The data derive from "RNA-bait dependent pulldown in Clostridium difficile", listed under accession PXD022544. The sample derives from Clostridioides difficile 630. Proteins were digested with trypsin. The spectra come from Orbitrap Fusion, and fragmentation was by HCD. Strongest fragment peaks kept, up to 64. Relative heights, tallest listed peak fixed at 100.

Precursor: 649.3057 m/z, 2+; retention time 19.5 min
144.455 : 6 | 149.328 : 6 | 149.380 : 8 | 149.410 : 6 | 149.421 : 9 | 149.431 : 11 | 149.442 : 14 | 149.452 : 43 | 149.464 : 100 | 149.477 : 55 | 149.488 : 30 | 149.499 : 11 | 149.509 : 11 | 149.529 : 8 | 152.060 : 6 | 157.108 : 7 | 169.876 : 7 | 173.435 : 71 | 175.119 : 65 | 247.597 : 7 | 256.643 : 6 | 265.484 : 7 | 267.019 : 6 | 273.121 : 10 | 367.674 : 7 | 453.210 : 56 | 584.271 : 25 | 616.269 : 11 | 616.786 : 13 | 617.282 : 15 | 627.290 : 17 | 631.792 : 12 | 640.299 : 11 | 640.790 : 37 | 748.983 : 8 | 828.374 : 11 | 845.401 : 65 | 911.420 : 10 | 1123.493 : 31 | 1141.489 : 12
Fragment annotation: 175.119 [y1 +R], 453.210 [y3 +YD], 911.420 [y7], 1141.489 [y9 +TE], 617.282 [b5], 845.401 [b7 +LD], 1123.493 [b9 +YD], 157.108 [y1-H2O], 273.121 [y2-NH3], 828.374 [b7-NH3], 640.299 [parent-H2O++], 640.790 [parent-NH3++]
ID: RTEETLDYDR (0.99)
Elemental formula: C53H84N16O22
Calculated mass: 1296.5946 Da
Precursor error: +1.7 ppm
Explained intensity: 39%
Bond coverage: 5 of 9
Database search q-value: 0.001
From protein: Pyruvate kinase (pyk, Q180P2)
Position in protein: 336-345
Measured neutral mass: 1296.597 Da
Order taken from the database: T2-E3, E4-T5, L6-D7, Y8-D9